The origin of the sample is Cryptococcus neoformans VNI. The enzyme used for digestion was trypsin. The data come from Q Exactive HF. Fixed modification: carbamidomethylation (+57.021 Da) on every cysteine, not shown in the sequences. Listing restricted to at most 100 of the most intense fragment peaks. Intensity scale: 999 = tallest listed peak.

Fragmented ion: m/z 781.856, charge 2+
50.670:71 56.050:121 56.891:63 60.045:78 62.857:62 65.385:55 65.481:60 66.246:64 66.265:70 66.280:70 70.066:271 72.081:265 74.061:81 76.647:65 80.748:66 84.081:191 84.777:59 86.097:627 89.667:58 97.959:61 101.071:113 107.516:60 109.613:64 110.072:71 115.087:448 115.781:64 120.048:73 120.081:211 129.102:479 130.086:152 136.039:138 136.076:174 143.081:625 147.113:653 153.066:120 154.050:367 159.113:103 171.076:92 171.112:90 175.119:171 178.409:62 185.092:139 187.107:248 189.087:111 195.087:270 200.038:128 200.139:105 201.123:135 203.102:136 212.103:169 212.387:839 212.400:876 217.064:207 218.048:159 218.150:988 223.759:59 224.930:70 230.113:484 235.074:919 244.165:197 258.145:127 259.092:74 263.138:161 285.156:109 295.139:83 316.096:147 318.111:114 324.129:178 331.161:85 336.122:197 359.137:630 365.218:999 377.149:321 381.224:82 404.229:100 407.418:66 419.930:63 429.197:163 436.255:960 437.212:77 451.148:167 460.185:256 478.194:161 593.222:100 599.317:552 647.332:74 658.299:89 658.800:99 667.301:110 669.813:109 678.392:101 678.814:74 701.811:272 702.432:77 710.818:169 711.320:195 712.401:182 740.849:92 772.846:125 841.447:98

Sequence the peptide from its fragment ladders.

Precursor record: m/z 781.856 | charge 2+ | neutral mass 1561.697 Da.

y ions, from the C-terminus, starting at water plus a proton (19.018):
y1 147.113: +128.095 = K
y2 218.150: +71.037 = A
y3 365.218: +147.068 = F
y4 436.255: +71.037 = A
y5 599.317: +163.062 = Y
y6 712.401: +113.084 = L/I
y7 841.447: +129.046 = E
Subtracting the last y ion from MH+: 721.26 = an unassigned stretch

The b series goes from the N-terminus, and its starting value is a proton (1.007):
b2 143.081: +142.074 = maybe A + A
b3 230.113: +87.032 = S
b4 377.149: +147.036 = M(+15.99)
b5 478.194: +101.045 = T
b6 593.222: +115.028 = D

Given the precursor mass, the b ion at 593.222 and the y ion at 841.447 break bonds that are 129.04 apart: E

These singly charged ions give only part of the sequence: [gap 142.074]SM(+15.99)TDEELYAFAK. Read L as L or I.

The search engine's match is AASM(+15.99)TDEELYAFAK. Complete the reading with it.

The gap of 142.074 is AA, calculated 142.074.
The peptide's calculated mass is 1561.697 Da.

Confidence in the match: 0.99
Interpreted peaks: 60.045 [S immonium] | 74.061 [T immonium] | 84.081 [K-NH3 immonium] | 86.097 [L/I immonium] | 115.087 [a2] | 120.081 [F immonium] | 129.102 [y1-H2O] | 130.086 [y1-NH3] | 136.076 [Y immonium] | 143.081 [b2] | 147.113 [y1] | 200.139 [y2-H2O] | 201.123 [y2-NH3] | 212.103 [b3-H2O] | 217.064 [int. SM(+15.99)-H2O] | 218.150 [y2] | 230.113 [b3] | 235.074 [int. SM(+15.99)] | 259.092 [int. EE] | 318.111 [int. SM(+15.99)T-H2O] | 336.122 [int. SM(+15.99)T] | 359.137 [b4-H2O] | 365.218 [y3] | 377.149 [b4] | 436.255 [y4] | 451.148 [int. SM(+15.99)TD] | 460.185 [b5-H2O] | 478.194 [b5] | 593.222 [b6] | 599.317 [y5] | 658.299 [y11-H2O++] | 658.800 [y11-H2O++ isotope] | 667.301 [y11++] | 678.814 [y12-CH4SO++] | 701.811 [y12-H2O++] | 710.818 [y12++] | 711.320 [y12++ isotope] | 712.401 [y6] | 772.846 [precursor-H2O++] | 841.447 [y7]